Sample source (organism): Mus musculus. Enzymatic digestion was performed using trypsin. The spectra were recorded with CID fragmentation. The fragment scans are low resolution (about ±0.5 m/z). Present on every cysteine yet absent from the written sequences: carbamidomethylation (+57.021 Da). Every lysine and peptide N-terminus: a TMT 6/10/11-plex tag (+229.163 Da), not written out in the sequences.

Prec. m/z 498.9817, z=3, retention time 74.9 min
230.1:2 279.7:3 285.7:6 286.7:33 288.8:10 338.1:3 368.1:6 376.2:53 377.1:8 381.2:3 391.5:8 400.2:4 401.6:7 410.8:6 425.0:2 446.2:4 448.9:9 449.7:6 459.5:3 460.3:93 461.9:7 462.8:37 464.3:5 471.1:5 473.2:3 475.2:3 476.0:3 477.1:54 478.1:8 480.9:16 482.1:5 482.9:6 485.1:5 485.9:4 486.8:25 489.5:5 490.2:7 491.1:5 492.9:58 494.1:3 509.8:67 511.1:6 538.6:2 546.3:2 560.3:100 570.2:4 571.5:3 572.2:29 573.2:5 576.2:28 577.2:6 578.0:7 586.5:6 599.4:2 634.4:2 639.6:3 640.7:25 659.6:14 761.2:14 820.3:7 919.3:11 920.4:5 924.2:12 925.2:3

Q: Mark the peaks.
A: [(288.8, "y3++"), (338.1, "y4++"), (376.2, "y1"), (377.1, "y1 M+1"), (460.3, "b6++"), (477.1, "y2"), (478.1, "y2 M+1"), (492.9, "precursor-H2O+++"), (509.8, "b7++"), (560.3, "b8++"), (570.2, "b3"), (576.2, "y3 or y8++"), (820.3, "b5"), (919.3, "b6"), (920.4, "b6 M+1")]

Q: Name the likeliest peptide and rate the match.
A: NLISYVVTK, probability 99%

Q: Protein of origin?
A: LETM1 domain-containing protein 1 (Letmd1, Q924L1), residues 55 to 63.

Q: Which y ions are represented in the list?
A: y1, y2, y3 and y4.

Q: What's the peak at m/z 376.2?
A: The ion at m/z 376.2 is y1, corresponding to the last residue (K), charge 1+.